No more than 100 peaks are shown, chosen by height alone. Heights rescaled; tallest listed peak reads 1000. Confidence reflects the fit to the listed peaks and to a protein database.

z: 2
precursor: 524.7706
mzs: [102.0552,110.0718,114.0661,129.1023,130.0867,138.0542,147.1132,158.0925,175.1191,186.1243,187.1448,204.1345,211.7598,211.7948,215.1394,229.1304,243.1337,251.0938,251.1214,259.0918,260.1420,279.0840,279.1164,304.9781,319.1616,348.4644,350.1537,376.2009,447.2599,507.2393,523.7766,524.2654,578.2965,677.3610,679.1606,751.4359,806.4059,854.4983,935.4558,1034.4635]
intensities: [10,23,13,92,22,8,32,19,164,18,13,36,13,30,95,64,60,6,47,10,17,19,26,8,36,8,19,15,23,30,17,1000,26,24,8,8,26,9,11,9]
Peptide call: LEEVMKN[Deamidated]GK
Posterior probability: 99%
Could also be: none in contention
Mods: deamidation on N7; Matched intensity: 24%; Bonds covered: 8 of 8; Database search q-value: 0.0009; Protein: Pyrimidine-nucleoside phosphorylase (pdp, P39142); Location: 296-304; Organism: Bacillus subtilis; Neutral mass: 1047.527 Da
Marked peaks: 102.0552 (immonium E), 129.1023 (y1-H2O), 130.0867 (y1-NH3), 147.1132 (y1), 186.1243 (y2-H2O), 204.1345 (y2), 215.1394 (a2), 243.1337 (b2), 319.1616 (y3), 447.2599 (y4), 578.2965 (y5), 677.3610 (y6), 806.4059 (y7), 935.4558 (y8)

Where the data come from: The sample is from Bacillus subtilis subsp. subtilis str. 168. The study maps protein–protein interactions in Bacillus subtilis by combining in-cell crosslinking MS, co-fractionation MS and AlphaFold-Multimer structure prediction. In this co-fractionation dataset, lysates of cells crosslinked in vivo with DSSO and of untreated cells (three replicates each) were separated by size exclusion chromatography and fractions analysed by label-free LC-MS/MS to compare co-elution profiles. Experimental condition: strain: 168. Digestion of the proteins employed trypsin. The measurements were made on Q Exactive.